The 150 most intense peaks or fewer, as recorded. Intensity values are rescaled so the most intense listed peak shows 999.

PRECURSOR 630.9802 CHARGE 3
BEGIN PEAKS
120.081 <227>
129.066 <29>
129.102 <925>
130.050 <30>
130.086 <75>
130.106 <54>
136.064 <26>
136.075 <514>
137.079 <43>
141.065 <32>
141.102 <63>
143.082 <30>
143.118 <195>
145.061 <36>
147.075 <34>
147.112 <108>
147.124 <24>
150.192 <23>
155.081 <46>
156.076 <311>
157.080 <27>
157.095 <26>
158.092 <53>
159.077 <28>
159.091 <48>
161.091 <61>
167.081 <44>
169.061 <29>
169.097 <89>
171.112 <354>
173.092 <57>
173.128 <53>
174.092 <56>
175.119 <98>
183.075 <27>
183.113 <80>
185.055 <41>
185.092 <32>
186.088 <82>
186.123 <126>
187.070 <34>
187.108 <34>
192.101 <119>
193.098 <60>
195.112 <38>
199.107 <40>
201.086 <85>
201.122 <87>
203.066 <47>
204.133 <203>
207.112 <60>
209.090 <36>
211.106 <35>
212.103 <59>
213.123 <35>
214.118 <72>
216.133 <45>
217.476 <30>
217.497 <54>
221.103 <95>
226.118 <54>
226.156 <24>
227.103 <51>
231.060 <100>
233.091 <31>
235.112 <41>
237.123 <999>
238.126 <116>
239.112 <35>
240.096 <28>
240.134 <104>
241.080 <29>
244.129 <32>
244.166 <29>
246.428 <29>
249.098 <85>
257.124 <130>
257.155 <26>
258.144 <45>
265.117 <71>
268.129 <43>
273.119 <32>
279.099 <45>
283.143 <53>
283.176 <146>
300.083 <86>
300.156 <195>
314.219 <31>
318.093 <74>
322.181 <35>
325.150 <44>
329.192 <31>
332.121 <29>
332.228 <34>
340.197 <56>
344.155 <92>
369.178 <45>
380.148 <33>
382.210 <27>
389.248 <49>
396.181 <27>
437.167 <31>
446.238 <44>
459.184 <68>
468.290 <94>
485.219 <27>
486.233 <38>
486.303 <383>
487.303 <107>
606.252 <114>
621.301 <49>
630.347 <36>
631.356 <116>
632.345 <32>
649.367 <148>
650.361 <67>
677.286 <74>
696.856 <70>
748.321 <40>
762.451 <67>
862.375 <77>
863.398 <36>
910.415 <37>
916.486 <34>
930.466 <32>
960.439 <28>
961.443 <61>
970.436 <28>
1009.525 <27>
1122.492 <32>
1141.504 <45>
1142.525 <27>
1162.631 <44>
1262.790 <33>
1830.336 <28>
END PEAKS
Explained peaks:
- 147.112: y1
- 204.133: y2
- 332.228: y3
- 389.248: y4
- 486.303: y5
- 649.367: y6
- 762.451: y7
- 265.117: b2
- 380.148: b3
- 129.102: y1-H2O
- 130.086: y1-NH3
- 186.123: y2-H2O
- 187.108: y2-NH3
- 314.219: y3-H2O
- 237.123: a2
- 273.119: int SGQ
- 283.176: int PGK
- 300.083: int DDS-H2O
- 318.093: int DDS
- 340.197: int PGKG
- 437.167: int DSFS
- 446.238: int YPGK
- 120.081: Imm-F
- 136.075: Imm-Y
- 130.106: y1-H2O iso1
- 137.079: Imm-Y iso1
- 238.126: a2 iso1
- 487.303: y5 iso1
Likeliest peptide: TYDDSFSGQKIYPGKGK (very high)
Formula: C85H127N21O28; Calculated mass: 1889.9159 Da; Intensity explained: 44%; Bonds covered: 9 of 16; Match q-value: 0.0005

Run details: Conditions of this sample: material: conidial surface peptides (trypsin shaving); medium: potato dextrose agar. Protein digestion was performed with trypsin. Run on Q Exactive HF.